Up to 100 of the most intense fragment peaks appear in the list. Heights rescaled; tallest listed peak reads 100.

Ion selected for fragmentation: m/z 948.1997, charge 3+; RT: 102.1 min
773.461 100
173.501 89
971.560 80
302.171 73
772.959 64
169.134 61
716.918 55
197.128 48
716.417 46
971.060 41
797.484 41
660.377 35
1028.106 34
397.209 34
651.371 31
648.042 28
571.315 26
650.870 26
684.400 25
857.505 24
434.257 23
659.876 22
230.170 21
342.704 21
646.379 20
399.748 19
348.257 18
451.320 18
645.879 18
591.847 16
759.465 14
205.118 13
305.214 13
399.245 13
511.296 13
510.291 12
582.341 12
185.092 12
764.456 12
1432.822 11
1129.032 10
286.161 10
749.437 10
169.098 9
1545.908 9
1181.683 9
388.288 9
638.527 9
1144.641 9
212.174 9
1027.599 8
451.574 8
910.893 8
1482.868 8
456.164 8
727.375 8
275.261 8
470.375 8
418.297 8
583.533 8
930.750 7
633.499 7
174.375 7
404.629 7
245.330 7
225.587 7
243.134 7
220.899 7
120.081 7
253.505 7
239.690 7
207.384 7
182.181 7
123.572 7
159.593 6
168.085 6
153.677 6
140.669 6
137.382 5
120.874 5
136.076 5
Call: [TMTpro]-EHILPSLSHLLPALDLLEASSPVS - secure
Share of listed intensity explained: 50%
Source protein: Haloacid dehalogenase-like hydrolase domain-containing protein 3 (Hdhd3, A6J7V3)
Measured neutral mass: 2841.577 Da
Peaks accounted for: y2 (205.118), b2 2+ (286.161), y3 (302.171), whole tag (305.214), b3 2+ (342.704), int. PALD (397.209), b4 2+ (399.245), b1 (434.257), int. PALDL (510.291), b2 (571.315), b8-H2O 2+ (582.341), b9-H2O 2+ (650.870), b9-H2O 2+ isotope (651.371), b9 2+ (659.876), b3 (684.400), b10 2+ (716.417), b10 2+ isotope (716.918), b11 2+ (772.959), b11 2+ isotope (773.461), b4 (797.484), b15 2+ (971.060), b15 2+ isotope (971.560), b16 2+ (1027.599), b8 (1181.683)

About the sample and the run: The specimen is from Rattus norvegicus. Recorded for this sample: material: whole brain. Protease used: trypsin. Tandem mass spectra were obtained on Orbitrap Fusion by means of HCD fragmentation.